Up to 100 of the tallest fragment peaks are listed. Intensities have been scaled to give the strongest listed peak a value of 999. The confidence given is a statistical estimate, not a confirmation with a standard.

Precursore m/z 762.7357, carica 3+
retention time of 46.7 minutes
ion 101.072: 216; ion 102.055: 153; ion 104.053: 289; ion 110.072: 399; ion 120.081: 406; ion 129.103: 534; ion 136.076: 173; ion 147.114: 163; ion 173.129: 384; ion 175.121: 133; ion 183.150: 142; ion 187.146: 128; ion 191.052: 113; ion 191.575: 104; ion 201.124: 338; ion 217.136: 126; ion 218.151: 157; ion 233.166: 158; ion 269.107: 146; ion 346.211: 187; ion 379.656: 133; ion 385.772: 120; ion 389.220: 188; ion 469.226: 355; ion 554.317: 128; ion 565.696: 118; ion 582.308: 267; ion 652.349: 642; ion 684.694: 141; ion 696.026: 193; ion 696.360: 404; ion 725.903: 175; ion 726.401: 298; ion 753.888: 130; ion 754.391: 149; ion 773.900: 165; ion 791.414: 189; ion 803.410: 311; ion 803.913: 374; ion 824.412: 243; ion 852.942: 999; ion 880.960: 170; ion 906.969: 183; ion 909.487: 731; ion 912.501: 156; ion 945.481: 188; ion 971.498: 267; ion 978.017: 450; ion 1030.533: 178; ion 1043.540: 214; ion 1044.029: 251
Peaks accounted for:
- 147.114: y1 +K
- 218.151: y2 +A
- 346.211: y4 +AG
- 753.888: y15 2+
- 803.410: y16 2+ +V
- 852.942: y17 2+ +V
- 909.487: y18 2+ +L
- 978.017: y19 2+ +H
- 652.349: y19 3+
- 1043.540: y20 2+ +M
- 696.026: y20 3+
- 201.124: b2 +SL
- 469.226: b4 +MH
- 582.308: b5 +L
- 725.903: b14 2+
- 791.414: b15 2+ +M
- 129.103: y1-H2O
- 173.129: a2
- 554.317: a5
- 269.107: int. MH
- 102.055: Imm-E
- 104.053: Imm-M
- 110.072: Imm-H
- 696.360: y20 3+ M+1
- 726.401: b14 2+ M+1
- 754.391: y15 2+ M+1
- 803.913: y16 2+ M+1
Candidates, best first: {"SLMHLVVAGTRDAVMMVEAGAK": "99%"}
Elemental formula: C97H168N28O29S3; Monoisotopic mass: 2285.1694 Da; Precursor error: +6.9 ppm; Matched intensity: 68%; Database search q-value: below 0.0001; From protein: Polyribonucleotide nucleotidyltransferase (pnp, A0A1M6B5I4); Position in protein: 175-196

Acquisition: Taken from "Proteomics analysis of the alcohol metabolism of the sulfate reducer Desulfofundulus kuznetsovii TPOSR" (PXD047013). Species of origin: Desulfofundulus sp. TPOSR. The sample: strain: TPOSR (DSM 110707); genome: GCF_011393055.1; material: cells; treatment: lactate (20 mM) as electron donor; time: mid-exponential phase. Protein digestion was performed with trypsin. The mass spectrometer used was Orbitrap Exploris 480, with HCD as the fragmentation method.